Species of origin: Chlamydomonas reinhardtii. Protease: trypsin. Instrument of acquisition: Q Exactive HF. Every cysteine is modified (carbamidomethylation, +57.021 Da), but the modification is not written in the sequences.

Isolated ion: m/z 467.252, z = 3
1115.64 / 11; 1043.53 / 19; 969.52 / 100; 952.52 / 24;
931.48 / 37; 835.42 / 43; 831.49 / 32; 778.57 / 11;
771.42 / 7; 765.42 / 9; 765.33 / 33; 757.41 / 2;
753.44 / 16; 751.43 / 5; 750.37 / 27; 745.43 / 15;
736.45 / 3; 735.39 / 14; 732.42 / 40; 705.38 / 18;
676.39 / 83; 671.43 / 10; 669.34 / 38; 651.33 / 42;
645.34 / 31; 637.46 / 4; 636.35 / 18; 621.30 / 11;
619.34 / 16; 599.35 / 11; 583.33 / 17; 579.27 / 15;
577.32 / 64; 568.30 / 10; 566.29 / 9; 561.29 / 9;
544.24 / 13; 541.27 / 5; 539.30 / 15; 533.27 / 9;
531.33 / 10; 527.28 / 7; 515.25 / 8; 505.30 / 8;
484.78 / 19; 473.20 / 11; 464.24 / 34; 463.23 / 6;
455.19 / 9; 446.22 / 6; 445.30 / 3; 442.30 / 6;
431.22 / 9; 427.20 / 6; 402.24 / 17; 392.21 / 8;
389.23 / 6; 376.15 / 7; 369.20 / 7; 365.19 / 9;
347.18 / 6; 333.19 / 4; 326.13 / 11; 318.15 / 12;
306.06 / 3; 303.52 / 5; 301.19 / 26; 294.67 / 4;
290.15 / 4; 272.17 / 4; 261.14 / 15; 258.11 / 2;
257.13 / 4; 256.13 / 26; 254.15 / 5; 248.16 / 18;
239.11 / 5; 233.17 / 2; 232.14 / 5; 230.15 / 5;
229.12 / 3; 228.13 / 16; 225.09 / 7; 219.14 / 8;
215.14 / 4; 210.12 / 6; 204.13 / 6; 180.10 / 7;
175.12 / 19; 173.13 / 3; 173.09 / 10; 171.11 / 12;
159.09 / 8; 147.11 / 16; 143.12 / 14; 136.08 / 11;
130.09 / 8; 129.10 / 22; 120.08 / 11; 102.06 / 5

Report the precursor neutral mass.
1398.734 Da, i.e. (m/z − 1.00728) × 3.

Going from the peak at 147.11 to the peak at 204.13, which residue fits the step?
The residue matching the gap of 57.02 is glycine (G), residue mass 57.02.

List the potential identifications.
IGIM[Oxidation]PGYIHTPGK
Estimated probability: 99%

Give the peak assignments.
ion	m/z
y1-H2O	129.10
y1-NH3	130.09
imm Y	136.08
a2	143.12
y1	147.11
b2	171.11
y2	204.13
y3	301.19
y4	402.24
y5	539.30
b10-H2O++	541.27
y9	969.52
Probable second peptide in the scan: AENLHVLNLSGTK (3+), giving y2 248.16, y5 505.30, y6 619.34, y7 732.42, y8 831.49